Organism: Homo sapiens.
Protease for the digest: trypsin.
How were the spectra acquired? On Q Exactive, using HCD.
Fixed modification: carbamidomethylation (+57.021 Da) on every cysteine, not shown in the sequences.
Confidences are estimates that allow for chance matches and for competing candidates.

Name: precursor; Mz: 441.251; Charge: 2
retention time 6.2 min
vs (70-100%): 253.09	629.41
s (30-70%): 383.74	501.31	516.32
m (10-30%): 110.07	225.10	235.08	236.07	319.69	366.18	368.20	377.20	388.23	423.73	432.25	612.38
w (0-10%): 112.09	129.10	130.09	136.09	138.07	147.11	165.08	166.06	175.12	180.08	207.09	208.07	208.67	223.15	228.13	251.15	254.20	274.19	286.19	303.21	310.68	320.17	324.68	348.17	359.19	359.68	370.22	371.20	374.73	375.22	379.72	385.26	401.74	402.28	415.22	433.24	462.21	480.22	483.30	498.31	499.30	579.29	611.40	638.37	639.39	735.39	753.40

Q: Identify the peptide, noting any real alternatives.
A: DHLNVRK [firm]

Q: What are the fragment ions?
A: 147.11 y1, 303.21 y2, 402.28 y3, 516.32 y4, 629.41 y5, 383.74 y6(2+), 253.09 b2, 366.18 b3, 480.22 b4, 579.29 b5, 735.39 b6, 368.20 b6(2+), 129.10 y1-H2O, 130.09 y1-NH3, 286.19 y2-NH3, 385.26 y3-NH3, 498.31 y4-H2O, 499.30 y4-NH3, 612.38 y5-NH3, 375.22 y6-NH3(2+), 235.08 b2-H2O, 348.17 b3-H2O, 462.21 b4-H2O, 359.19 b6-H2O(2+), 359.68 b6-NH3(2+), 225.10 a2, 432.25 parent-H2O(2+), 223.15 internal HL-CO, 228.13 internal LN, 251.15 internal HL, 370.22 internal NVR, 483.30 internal LNVR, 110.07 Imm-H, 112.09 Imm-R-NH3

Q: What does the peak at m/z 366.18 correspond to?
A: The peak at m/z 366.18 comes from b3, that is, the first 3 residues (DHL), charge 1+.